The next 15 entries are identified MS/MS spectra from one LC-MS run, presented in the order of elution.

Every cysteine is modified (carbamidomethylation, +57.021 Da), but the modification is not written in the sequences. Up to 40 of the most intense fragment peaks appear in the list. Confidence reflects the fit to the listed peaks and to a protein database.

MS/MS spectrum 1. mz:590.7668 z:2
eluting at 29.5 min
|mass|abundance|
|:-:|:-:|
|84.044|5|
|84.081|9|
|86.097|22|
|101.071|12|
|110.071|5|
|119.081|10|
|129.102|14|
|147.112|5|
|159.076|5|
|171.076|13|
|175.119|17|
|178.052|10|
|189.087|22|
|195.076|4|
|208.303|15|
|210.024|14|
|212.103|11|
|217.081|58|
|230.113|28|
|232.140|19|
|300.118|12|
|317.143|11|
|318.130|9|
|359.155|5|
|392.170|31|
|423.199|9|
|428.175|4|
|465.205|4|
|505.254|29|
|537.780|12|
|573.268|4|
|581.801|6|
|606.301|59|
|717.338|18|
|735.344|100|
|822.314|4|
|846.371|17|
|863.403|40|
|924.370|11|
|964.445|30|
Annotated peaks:
imm. E-H2O 84.04
imm. L/I 86.10
imm. Q 101.07
y(1) 175.12
a(2) 189.09
int TQ-H2O 212.10
b(2) 217.08
int TQ 230.11
y(2) 232.14
b(3)-H2O 300.12
b(3) 318.13
int TQE 359.16
y(3) 392.17
y(7)-H2O++ 423.20
b(4)-H2O 428.18
y(4) 505.25
y(5) 606.30
y(6)-H2O 717.34
y(6) 735.34
y(7)-NH3 846.37
y(7) 863.40
y(8) 964.45
Rank 1: TDTQETLCGR
Probability correct: 99%
Formula: C45H77N15O20S | Residues whose order the peaks leave open: T1-D2

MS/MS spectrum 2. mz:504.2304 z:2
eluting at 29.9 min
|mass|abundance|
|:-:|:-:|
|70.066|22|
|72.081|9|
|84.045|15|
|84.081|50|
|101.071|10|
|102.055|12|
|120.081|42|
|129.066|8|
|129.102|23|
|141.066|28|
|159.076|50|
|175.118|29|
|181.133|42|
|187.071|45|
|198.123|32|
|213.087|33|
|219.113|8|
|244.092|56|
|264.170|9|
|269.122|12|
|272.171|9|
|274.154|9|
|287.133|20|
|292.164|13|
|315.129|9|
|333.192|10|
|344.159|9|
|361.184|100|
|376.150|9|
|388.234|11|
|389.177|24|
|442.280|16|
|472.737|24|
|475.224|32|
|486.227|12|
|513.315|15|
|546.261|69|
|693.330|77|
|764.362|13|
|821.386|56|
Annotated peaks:
imm. E-H2O 84.05
int GA-CO 101.07
imm. E 102.06
imm. F 120.08
int GA 129.07
a(2) 159.08
y(1) 175.12
b(2) 187.07
int AF 219.11
b(3) 244.09
y(2)-NH3 287.13
b(4) 315.13
y(3)-NH3 344.16
y(3) 361.18
y(4) 475.22
y(5) 546.26
y(6) 693.33
y(7) 764.36
y(8) 821.39
Rank 1: GEGAFANGER
Probability correct: 99%
Formula: C41H62N14O16 | Residues whose order the peaks leave open: G1-E2, G8-E9

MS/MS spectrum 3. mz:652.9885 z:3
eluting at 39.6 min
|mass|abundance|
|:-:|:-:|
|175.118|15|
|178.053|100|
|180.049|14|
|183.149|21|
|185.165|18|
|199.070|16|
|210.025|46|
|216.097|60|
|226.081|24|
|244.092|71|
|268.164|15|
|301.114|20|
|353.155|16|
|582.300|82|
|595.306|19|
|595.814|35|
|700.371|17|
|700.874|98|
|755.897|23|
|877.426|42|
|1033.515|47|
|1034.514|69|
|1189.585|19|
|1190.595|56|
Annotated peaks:
y(1) 175.12
a(2) 216.10
b(2)-H2O 226.08
b(2) 244.09
int PIG 268.16
b(3) 301.11
y(4) 582.30
y(11)++ 595.31
y(13)++ 700.37
y(14)-NH3++ 755.90
y(7) 877.43
y(9) 1033.52
Rank 1: NEGEQPIGVGVGTHPYFR
Probability correct: 90%
Formula: C87H129N25O27 | Residues whose order the peaks leave open: N1-E2, E4-Q5, P6-I7, G8-V9, G10-V11, G12-H14, P15-F17

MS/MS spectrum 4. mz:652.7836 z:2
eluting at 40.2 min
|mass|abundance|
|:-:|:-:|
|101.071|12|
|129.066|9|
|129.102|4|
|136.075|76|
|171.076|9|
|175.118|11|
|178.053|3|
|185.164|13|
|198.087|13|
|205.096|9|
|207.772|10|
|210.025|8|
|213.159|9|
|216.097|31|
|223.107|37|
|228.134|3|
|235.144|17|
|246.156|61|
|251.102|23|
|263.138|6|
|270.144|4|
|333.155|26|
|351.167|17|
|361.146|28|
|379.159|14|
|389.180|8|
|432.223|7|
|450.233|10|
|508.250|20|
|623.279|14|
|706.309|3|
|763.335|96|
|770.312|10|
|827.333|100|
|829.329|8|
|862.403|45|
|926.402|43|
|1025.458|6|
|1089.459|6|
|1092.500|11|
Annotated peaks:
a(2) 101.07
b(2) 129.07
imm. Y 136.08
y(1) 175.12
b(3)-H2O 198.09
b(3) 216.10
int SY-CO 223.11
int YV-CO 235.14
y(2) 246.16
int SY 251.10
int YV 263.14
a(4) 351.17
b(4)-H2O 361.15
b(4) 379.16
y(4) 508.25
y(5) 623.28
y(6)-CH4SO 706.31
y(7)-CH4SO 763.34
y(6) 770.31
y(7) 827.33
y(8)-CH4SO 862.40
y(8) 926.40
y(9) 1089.46
Rank 1: GASYVGM(ox)DFDAR
Probability correct: 99%
Formula: C55H81N15O20S | Residues whose order the peaks leave open: G1-A2, F9-D10

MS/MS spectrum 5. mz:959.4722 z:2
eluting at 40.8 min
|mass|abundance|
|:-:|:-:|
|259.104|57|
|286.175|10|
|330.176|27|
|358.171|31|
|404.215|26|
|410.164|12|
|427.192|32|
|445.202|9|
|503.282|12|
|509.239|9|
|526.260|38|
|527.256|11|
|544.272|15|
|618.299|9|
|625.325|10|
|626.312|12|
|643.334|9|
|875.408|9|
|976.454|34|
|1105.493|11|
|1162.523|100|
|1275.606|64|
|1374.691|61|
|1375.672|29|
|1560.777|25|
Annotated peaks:
b(3) 259.10
int VSV 286.18
a(4) 330.18
b(4) 358.17
y(3) 404.22
b(5)-H2O 427.19
b(5) 445.20
y(4) 503.28
b(6)-H2O 526.26
b(6) 544.27
y(5) 618.30
b(7)-H2O 625.33
b(7)-NH3 626.31
b(7) 643.33
y(7) 875.41
y(8) 976.45
y(9) 1105.49
y(10) 1162.52
y(11) 1275.61
y(12) 1374.69
y(14) 1560.78
Rank 1: SGNVSVVLGETEQDVQEK
Probability correct: 99%
Formula: C79H132N22O33 | Residues whose order the peaks leave open: S1-N3, E12-Q13, Q16-K18

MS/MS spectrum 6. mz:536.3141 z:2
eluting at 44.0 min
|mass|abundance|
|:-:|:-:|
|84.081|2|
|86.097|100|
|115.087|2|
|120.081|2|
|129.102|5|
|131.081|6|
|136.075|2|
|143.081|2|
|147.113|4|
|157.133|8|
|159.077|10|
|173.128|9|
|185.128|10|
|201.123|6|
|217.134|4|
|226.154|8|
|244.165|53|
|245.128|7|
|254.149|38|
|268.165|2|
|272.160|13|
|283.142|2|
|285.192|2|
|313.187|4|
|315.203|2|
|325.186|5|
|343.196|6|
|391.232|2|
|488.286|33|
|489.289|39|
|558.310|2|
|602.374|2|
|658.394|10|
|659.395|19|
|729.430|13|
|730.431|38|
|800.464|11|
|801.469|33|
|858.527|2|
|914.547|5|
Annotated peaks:
imm. K-NH3 84.08
imm. L/I 86.10
int AA-CO 115.09
imm. F 120.08
y(1)-H2O 129.10
a(2) 131.08
int AA 143.08
y(1) 147.11
int LA-CO 157.13
b(2) 159.08
int SL-CO 173.13
int LA 185.13
int SL 201.12
int PF-CO 217.13
y(2)-H2O 226.15
y(2) 244.17
int PF 245.13
b(3)-H2O 254.15
int GIP 268.17
b(3) 272.16
int LAAG 313.19
a(4) 315.20
b(4)-H2O 325.19
b(4) 343.20
y(3) 391.23
y(4) 488.29
y(6) 658.39
y(7) 729.43
y(8) 800.46
Rank 1: ASLAAGIPFPK
Probability correct: 99%
Formula: C51H82N12O13 | Residues whose order the peaks leave open: A1-S2, G6-I7

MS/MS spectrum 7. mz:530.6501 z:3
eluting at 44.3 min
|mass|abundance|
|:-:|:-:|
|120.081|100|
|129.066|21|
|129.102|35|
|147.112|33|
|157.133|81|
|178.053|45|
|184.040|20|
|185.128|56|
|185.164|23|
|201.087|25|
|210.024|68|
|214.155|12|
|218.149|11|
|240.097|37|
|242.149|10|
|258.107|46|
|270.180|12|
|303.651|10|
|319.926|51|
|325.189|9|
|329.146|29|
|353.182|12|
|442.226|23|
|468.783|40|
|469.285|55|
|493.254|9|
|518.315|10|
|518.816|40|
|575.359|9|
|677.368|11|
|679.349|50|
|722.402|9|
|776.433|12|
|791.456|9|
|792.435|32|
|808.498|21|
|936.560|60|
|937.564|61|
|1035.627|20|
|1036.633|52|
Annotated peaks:
y(1)-H2O 129.10
y(1) 147.11
a(2) 157.13
b(2) 185.13
int IVG 270.18
int AEQ 329.15
b(4) 442.23
y(10)++ 468.78
y(11)++ 518.32
y(8) 808.50
y(10) 936.56
y(10) iso1 937.56
y(11) 1035.63
Rank 1: LAEQIVGAGAHVLAIK
Probability correct: 90%
Formula: C72H124N20O20 | Residues whose order the peaks leave open: L1-A2, E3-Q4, G7-A8, G9-I15

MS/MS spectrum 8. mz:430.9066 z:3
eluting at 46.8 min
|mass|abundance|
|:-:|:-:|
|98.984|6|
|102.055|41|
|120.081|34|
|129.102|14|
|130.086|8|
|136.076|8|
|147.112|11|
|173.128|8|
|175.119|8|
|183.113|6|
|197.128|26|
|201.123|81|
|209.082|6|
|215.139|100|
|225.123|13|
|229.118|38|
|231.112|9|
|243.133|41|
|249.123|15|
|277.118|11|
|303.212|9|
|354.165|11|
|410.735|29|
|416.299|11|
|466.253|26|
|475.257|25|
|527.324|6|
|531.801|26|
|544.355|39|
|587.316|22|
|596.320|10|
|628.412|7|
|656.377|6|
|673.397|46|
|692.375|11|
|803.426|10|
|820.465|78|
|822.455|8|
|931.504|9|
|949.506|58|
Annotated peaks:
imm. E 102.06
imm. F 120.08
y(1)-H2O 129.10
y(1)-NH3 130.09
y(1) 147.11
a(2) 201.12
int EI-CO 215.14
int EI-H2O 225.12
b(2) 229.12
int EI 243.13
int EF-CO 249.12
int EF 277.12
y(2) 303.21
y(6)++ 410.74
y(3) 416.30
y(7)-H2O++ 466.25
y(7)++ 475.26
y(4)-NH3 527.32
y(8)++ 531.80
y(4) 544.36
y(9)-H2O++ 587.32
y(9)++ 596.32
y(5)-NH3 656.38
y(5) 673.40
y(6) 820.47
y(7)-H2O 931.50
y(7) 949.51
Rank 1: VEIEFEQLRK
Probability correct: 99%
Formula: C58H95N15O18 | Residues whose order the peaks leave open: none

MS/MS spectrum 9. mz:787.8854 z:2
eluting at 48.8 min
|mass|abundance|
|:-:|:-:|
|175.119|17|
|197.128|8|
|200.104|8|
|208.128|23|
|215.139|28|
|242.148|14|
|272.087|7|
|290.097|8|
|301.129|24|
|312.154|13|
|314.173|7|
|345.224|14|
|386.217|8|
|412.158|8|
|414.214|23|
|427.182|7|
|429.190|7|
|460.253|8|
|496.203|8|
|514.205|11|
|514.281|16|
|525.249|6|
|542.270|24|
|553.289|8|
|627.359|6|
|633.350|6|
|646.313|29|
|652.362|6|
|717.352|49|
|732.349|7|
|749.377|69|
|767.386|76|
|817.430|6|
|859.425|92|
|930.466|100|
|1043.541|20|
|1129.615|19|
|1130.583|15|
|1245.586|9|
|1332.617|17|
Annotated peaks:
y(1) 175.12
a(2) 215.14
int SDS-H2O 272.09
int SDS 290.10
b(3)-H2O 312.15
y(3) 345.22
b(4)-H2O 427.18
y(4) 460.25
b(5)-H2O 514.21
y(6) 646.31
y(7) 717.35
y(9) 859.43
y(10) 930.47
y(11) 1043.54
y(12) 1130.58
y(13) 1245.59
y(14) 1332.62
Rank 1: ELSDSLAAAAADDAVR
Probability correct: 99%
Formula: C64H107N19O27 | Residues whose order the peaks leave open: E1-L2, A11-D12, A14-V15

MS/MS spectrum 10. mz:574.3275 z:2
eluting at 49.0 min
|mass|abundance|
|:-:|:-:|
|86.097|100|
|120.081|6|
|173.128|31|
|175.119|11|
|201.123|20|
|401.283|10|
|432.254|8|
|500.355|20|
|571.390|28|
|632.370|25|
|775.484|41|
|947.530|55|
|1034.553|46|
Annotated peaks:
imm. L/I 86.10
imm. F 120.08
a(2) 173.13
y(1) 175.12
b(2) 201.12
y(3) 401.28
y(4) 500.36
y(5) 571.39
y(7) 775.48
y(9) 947.53
y(10) 1034.55
Rank 1: LSGDGFAVLLR
Probability correct: 99%
Formula: C52H86N14O15 | Residues whose order the peaks leave open: G3-D4, G5-F6

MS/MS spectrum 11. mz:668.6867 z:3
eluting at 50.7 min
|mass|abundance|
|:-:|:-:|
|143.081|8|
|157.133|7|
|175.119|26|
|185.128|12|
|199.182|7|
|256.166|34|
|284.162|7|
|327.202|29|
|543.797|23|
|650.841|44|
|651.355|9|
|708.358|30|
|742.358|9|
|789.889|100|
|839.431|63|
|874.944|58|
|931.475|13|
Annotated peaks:
b(2) 143.08
int AL-CO 157.13
y(1) 175.12
int AL 185.13
b(3) 256.17
b(4) 327.20
y(9)++ 543.80
y(11)++ 650.84
y(12)++ 708.36
y(13)++ 789.89
y(14)++ 839.43
y(15)++ 874.94
y(16)++ 931.48
Rank 1: AALAVYDVDELGLDRLDR
Probability correct: 90%
Formula: C87H142N24O30 | Residues whose order the peaks leave open: V8-D9, E10-D17

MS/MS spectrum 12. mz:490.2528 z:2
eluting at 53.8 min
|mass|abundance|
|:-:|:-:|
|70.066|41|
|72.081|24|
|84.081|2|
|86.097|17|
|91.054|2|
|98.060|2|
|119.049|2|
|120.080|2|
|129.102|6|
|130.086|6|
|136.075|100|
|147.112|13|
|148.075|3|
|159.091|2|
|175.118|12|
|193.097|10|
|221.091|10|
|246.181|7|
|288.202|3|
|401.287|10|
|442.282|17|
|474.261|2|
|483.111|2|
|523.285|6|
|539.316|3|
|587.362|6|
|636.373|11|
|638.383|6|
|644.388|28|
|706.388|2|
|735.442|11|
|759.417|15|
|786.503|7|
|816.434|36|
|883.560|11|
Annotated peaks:
imm. L/I 86.10
imm. Y 136.08
imm. W 159.09
y(1) 175.12
a(2) 193.10
b(2) 221.09
y(2) 288.20
y(3) 401.29
y(4) 587.36
y(5) 644.39
y(6) 759.42
y(7) 816.43
Rank 1: YGDGWLLR
Probability correct: 99%
Formula: C46H66N12O12 | Residues whose order the peaks leave open: none

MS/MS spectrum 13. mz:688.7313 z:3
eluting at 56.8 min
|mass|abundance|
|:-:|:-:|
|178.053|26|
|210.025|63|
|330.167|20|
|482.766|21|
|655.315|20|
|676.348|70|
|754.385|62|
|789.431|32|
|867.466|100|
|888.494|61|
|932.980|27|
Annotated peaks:
y(3)-NH3 330.17
b(9)++ 482.77
b(6) 655.32
y(6) 676.35
b(7) 754.39
y(7) 789.43
b(8) 867.47
y(8) 888.49
Rank 1: FAEHAVVLPLVVISELEAK
Probability correct: 90%
Formula: C97H158N22O27 | Residues whose order the peaks leave open: F1-V6, L10-V11, S14-K19

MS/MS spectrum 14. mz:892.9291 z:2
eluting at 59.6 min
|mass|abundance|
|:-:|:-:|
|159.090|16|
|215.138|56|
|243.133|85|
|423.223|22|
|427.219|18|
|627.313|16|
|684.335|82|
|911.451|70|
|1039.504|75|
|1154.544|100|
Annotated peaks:
imm. W 159.09
a(2) 215.14
b(2) 243.13
y(3) 423.22
b(4)-H2O 427.22
y(5) 627.31
y(6) 684.34
y(9) 911.45
y(11) 1039.50
y(12) 1154.54
Rank 1: IETTWDGAGGIGGFFEK
Probability correct: 90%
Formula: C82H117N19O26 | Residues whose order the peaks leave open: I1-E2, T3-W5, G7-A8, G9-I11, G13-F14, F15-K17

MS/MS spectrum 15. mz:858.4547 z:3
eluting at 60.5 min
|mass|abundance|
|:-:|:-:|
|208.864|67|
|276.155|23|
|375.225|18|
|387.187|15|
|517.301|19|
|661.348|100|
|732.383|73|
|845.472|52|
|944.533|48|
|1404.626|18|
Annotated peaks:
y(2) 276.16
y(3) 375.23
int SLAD 387.19
y(5) 517.30
y(7) 661.35
y(8) 732.38
y(9) 845.47
y(10) 944.53
Rank 1: EFNEAGGAQISLADLIVLAGSAAVEK
Probability correct: 90%
Formula: C113H185N29O39 | Residues whose order the peaks leave open: E1-I16, G20-S21, E25-K26

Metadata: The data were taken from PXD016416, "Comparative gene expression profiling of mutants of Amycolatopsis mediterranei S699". The sample is from Amycolatopsis mediterranei S699. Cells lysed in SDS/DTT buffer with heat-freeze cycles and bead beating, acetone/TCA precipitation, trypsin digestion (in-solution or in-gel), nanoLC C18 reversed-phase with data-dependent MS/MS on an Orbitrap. Conditions of this sample: material: cells. Proteins were digested with trypsin. The measurements were made on Q Exactive.